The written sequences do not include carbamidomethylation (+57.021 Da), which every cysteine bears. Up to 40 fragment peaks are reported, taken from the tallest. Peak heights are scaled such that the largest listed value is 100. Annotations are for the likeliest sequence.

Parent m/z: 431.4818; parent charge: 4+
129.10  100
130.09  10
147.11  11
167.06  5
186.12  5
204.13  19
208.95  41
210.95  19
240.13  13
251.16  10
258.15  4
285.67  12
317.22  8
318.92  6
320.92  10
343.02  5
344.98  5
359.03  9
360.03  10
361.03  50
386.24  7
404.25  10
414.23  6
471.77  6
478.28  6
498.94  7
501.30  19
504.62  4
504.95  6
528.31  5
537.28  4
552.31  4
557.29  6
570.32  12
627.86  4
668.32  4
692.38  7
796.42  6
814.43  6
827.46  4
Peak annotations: 147.11 = y1 +K; 204.13 = y2 +G; 317.22 = y3 +L; 404.25 = y4 +S; 501.30 = y5 +P; 251.16 = y5^2+; 537.28 = y14^3+; 528.31 = b9^2+; 129.10 = y1-H2O; 130.09 = y1-NH3; 186.12 = y2-H2O; 386.24 = y4-H2O; 570.32 = y6-H3PO4; 285.67 = y6-H3PO4^2+; 827.46 = y8-H3PO4; 414.23 = y8-H3PO4^2+; 478.28 = y9-H3PO4^2+; 627.86 = y12-H3PO4^2+; 692.38 = y13-H3PO4^2+; 240.13 = SLG-H2O internal; 258.15 = SLG internal
Peptide: IKEEAVKEKS(+79.97)PSLGK 0.99
Modified residues: phosphorylation on S10 | Intensity explained: 57% | Cleavages seen: 7 of 14 | Taxon: Homo sapiens

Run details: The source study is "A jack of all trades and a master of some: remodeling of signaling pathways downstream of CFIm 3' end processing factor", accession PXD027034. This sample is of Homo sapiens origin. Sample conditions: material: cultured cells (cell line). The data come from Q Exactive HF.